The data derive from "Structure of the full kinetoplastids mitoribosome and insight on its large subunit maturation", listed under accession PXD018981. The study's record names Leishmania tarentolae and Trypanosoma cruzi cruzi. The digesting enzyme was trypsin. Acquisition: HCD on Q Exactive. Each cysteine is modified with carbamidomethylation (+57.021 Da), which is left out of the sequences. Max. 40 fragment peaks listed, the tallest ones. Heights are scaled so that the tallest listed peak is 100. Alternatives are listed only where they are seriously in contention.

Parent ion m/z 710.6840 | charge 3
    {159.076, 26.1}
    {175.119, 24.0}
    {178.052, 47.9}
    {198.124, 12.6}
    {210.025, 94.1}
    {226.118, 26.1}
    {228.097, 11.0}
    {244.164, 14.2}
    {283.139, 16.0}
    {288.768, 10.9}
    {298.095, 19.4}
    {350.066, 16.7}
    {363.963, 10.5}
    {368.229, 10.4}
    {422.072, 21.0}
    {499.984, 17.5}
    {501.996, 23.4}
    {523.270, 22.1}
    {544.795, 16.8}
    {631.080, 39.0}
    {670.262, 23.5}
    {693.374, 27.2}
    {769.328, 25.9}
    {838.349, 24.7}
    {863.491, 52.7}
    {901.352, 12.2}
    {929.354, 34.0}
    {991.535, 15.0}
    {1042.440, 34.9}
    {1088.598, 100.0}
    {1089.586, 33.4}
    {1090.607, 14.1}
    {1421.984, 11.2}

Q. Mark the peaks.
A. y1 at 175.119, internal PQ-CO at 198.124, internal PQ at 226.118, internal PQG at 283.139, b2 at 298.095, y5 at 523.270, y11(2+) at 544.795, b6 at 670.262, y7 at 693.374, b7 at 769.328, y9 at 863.491, b8 at 929.354, y10 at 991.535, b9 at 1042.440, y11 at 1088.598

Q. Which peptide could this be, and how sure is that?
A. CHSGDIVCLPQGIAVGHGPR
Confidence: 0.99
Next best: nothing close